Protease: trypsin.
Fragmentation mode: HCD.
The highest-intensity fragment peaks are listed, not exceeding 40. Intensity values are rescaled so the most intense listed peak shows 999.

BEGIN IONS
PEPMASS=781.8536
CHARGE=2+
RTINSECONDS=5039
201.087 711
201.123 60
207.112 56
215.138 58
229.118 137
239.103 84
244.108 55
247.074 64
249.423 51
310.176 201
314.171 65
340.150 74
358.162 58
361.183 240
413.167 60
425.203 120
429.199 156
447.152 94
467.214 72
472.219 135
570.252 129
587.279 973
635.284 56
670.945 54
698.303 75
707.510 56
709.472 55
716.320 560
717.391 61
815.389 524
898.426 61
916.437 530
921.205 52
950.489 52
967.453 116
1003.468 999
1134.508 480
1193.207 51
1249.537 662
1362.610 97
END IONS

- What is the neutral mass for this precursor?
  1561.693 Da, found by subtracting 1.00728 from the m/z and multiplying the difference by 2.

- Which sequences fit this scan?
  AEIDMSTVEPEGER (99%)

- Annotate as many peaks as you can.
  y3 361.183, y5 587.279, y6 716.320, y7 815.389, y8 916.437, y9 1003.468, y10 1134.508, y11 1249.537, y12 1362.610, b2 201.087, b3 314.171, b4 429.199, y4-18 472.219, y5-17 570.252, y8-18 898.426, internal-TV 201.123, internal-ID 229.118, internal-DM 247.074, internal-EID-18 340.150, internal-EID 358.162, internal-EPEG 413.167

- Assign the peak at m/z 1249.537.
  m/z 1249.537 corresponds to y11, i.e. the last 11 residues (DMSTVEPEGER), charge 1+.

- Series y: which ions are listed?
  y3, y5, y6, y7, y8, y9, y10, y11 and y12.

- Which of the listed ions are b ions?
  b2, b3 and b4.